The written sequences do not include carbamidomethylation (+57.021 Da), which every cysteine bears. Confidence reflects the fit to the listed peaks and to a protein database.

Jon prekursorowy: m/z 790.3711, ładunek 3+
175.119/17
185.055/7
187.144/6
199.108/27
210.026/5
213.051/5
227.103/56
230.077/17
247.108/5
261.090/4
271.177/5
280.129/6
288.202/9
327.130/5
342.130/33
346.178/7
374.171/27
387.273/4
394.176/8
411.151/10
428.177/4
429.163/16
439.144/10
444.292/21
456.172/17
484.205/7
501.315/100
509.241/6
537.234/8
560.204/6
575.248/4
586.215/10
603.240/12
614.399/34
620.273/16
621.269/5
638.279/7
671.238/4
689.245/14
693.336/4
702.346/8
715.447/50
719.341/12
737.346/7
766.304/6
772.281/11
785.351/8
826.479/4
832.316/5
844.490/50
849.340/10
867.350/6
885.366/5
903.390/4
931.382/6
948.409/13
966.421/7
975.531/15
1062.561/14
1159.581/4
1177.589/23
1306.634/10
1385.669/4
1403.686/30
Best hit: DNPEFYTVPEDSMETIGGVLR 99%
Chemical formula: C103H157N25O37S; Calculated mass: 2368.0893 Da; Error: +0.9 ppm; Share of listed intensity explained: 84%; Bonds covered: 19 of 20; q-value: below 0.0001; Source protein: Uncharacterized protein (LtaPh_2206691, A0A640KGV0); Location: 130-150; Organism: Leishmania tarentolae; Observed mass: 2368.091 Da; Order not fixed by the main ion series: D1-N2
Explained peaks:
175.119/17 [y1]
185.055/7 [?]
187.144/6 [?]
199.108/27 [int PE-CO]
210.026/5 [?]
213.051/5 [b2-NH3]
227.103/56 [int PE]
230.077/17 [b2]
247.108/5 [?]
261.090/4 [int ME]
271.177/5 [y2-NH3]
280.129/6 [?]
288.202/9 [y2]
327.130/5 [b3]
342.130/33 [int PED]
346.178/7 [?]
374.171/27 [int PEF]
387.273/4 [y3]
394.176/8 [?]
411.151/10 [?]
428.177/4 [a4]
429.163/16 [int PEDS]
439.144/10 [b4-NH3]
444.292/21 [y4]
456.172/17 [b4]
484.205/7 [?]
501.315/100 [y5]
509.241/6 [?]
537.234/8 [int PEFY]
560.204/6 [int PEDSM]
575.248/4 [a5]
586.215/10 [b5-NH3]
603.240/12 [b5]
614.399/34 [y6]
620.273/16 [?]
621.269/5 [?]
638.279/7 [int PEFYT]
671.238/4 [?]
689.245/14 [int PEDSME]
693.336/4 [y13-H2O++]
702.346/8 [y13++]
715.447/50 [y7]
719.341/12 [?]
737.346/7 [int PEFYTV]
766.304/6 [b6]
772.281/11 [?]
785.351/8 [?]
826.479/4 [y8-H2O]
832.316/5 [?]
844.490/50 [y8]
849.340/10 [b7-H2O]
867.350/6 [b7]
885.366/5 [?]
903.390/4 [?]
931.382/6 [?]
948.409/13 [b8-H2O]
966.421/7 [b8]
975.531/15 [y9]
1062.561/14 [y10]
1159.581/4 [y11-H2O]
1177.589/23 [y11]
1306.634/10 [y12]
1385.669/4 [y13-H2O]
1403.686/30 [y13]

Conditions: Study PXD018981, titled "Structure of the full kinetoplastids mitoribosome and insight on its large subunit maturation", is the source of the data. Species listed for the study: Leishmania tarentolae and Trypanosoma cruzi cruzi. Proteins were proteolysed with trypsin. The data come from Q Exactive.